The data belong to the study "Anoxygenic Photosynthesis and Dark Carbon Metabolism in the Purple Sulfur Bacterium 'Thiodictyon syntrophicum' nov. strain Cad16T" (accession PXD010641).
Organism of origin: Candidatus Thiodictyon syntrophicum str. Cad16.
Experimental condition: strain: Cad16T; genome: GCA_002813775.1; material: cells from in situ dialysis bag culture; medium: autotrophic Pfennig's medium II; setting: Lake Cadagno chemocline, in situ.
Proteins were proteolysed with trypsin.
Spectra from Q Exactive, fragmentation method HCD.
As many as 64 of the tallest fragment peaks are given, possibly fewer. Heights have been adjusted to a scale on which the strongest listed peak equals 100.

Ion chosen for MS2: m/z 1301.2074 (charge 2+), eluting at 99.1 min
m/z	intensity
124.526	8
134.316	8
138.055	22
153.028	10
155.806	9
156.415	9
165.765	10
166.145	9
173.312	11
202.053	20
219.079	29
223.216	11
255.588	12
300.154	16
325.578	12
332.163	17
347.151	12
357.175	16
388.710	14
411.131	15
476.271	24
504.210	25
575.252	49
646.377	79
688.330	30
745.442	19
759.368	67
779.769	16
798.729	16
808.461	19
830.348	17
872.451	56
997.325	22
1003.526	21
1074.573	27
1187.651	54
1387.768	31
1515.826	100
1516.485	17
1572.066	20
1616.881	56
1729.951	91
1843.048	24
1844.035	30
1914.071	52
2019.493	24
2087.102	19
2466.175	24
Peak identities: [(476.271, "y4"), (646.377, "y6"), (745.442, "y7"), (1003.526, "y9"), (1074.573, "y10"), (1187.651, "y11"), (1387.768, "y13"), (1515.826, "y15"), (1616.881, "y16"), (1729.951, "y17"), (1843.048, "y18"), (1914.071, "y19"), (219.079, "b2"), (332.163, "b3"), (575.252, "b5"), (688.330, "b6"), (759.368, "b7"), (872.451, "b8"), (300.154, "int(DIA)"), (357.175, "int(LQD)"), (504.210, "int(M(+15.99)LQD)")]
Sequence: AM(+15.99)LQDIAILTGATVIAEEVGLSLEK, almost certain, 99%
PTMs: oxidation on M2
Molecular formula: C114H197N27O39S
Theoretical neutral mass: 2600.3983 Da
Intensity explained: 68%
Bond coverage: 15 of 24
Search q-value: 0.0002
Protein match: Chaperonin GroEL (groEL, A0A2K8UEQ2)
Protein's organism: Candidatus Thiodictyon
Observed mass: 2600.400 Da
Order not fixed by the main ion series: A1-M2, Q4-D5, G11-A12, T13-V14, G20-L21, S22-K25